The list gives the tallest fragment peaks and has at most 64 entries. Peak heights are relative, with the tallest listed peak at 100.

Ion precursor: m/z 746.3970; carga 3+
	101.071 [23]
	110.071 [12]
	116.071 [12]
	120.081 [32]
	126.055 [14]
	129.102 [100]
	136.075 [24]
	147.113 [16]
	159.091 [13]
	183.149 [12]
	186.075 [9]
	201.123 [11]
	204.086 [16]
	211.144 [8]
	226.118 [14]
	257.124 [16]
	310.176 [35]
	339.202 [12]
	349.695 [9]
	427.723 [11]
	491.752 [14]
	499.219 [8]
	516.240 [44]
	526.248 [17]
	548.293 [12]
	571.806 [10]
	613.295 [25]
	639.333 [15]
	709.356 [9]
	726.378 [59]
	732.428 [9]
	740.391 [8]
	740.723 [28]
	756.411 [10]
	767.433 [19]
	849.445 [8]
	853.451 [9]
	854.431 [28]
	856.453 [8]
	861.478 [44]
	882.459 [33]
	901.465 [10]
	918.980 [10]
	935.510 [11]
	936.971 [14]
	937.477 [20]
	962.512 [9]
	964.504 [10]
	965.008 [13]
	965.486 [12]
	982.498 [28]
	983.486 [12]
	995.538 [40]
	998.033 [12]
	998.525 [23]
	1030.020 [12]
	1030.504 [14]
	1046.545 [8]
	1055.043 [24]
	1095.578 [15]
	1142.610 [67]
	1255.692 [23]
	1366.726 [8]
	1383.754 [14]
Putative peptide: KNASDPIQQLFLDKLSEYK 99%
Formula: C101H161N25O32 | Mass error: -2.1 ppm | Matched intensity: 80% | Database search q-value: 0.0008
Fragment matches:
147.113,y1
310.176,y2
526.248,y4
639.333,y5
767.433,y6
882.459,y7
995.538,y8
1142.610,y9
571.806,y9²⁺
1255.692,y10
1383.754,y11
756.411,y12²⁺
861.478,y14²⁺
918.980,y15²⁺
962.512,y16²⁺
998.033,y17²⁺
1055.043,y18²⁺
516.240,b5
613.295,b6
726.378,b7
854.431,b8
427.723,b8²⁺
982.498,b9
491.752,b9²⁺
1095.578,b10
548.293,b10²⁺
964.504,b17²⁺
129.102,y1-H2O
1366.726,y11-NH3
1046.545,y18-NH3²⁺
226.118,b2-NH3
499.219,b5-NH3
709.356,b7-NH3
740.391,p-H2O³⁺
740.723,p-NH3³⁺
183.149,internal PI-CO
201.123,internal LS
211.144,internal PI
257.124,internal QQ
339.202,internal PIQ
101.071,Q immonium
120.081,F immonium
136.075,Y immonium
965.008,b17²⁺ M+1

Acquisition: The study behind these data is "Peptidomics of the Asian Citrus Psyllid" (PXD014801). Sample source (organism): Diaphorina citri. Prep note: protease digestion skipped. Tandem mass spectra were obtained on Orbitrap Fusion Lumos.